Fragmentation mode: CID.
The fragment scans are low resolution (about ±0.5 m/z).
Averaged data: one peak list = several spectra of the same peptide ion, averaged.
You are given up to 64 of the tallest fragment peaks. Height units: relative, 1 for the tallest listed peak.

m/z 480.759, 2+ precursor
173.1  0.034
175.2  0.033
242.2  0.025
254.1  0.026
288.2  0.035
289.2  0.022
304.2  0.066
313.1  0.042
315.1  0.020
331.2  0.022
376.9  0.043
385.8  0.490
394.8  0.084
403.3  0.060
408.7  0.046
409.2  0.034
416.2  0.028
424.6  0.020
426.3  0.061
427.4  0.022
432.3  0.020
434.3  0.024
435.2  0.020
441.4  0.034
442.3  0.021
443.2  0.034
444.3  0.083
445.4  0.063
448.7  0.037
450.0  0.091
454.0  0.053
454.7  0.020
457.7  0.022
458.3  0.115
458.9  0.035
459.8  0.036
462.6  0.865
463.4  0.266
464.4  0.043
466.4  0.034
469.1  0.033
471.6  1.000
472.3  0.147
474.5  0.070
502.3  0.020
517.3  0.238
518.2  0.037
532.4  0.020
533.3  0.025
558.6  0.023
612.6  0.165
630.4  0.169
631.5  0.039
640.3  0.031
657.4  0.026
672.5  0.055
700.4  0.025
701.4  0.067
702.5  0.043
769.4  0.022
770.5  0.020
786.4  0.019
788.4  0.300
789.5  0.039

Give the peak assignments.
175.2 = y1+, 304.2 = y2+, 403.3 = y3+, 517.3 = y4+, 630.4 = y5+, 701.4 = y6+, 788.4 = y7+, 394.8 = y7++, 173.1 = b2+, 331.2 = b4+, 444.3 = b5+, 657.4 = b7+, 786.4 = b8+, 385.8 = y7-H2O++, 242.2 = b3-H2O+, 313.1 = b4-H2O+, 426.3 = b5-H2O+, 769.4 = b8-NH3+, 471.6 = parent-H2O++, 427.4 = b5-H2O+ isotope, 518.2 = y4+ isotope, 631.5 = y5+ isotope, 789.5 = y7+ isotope

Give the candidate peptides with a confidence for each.
ATSALNVER, probability 99%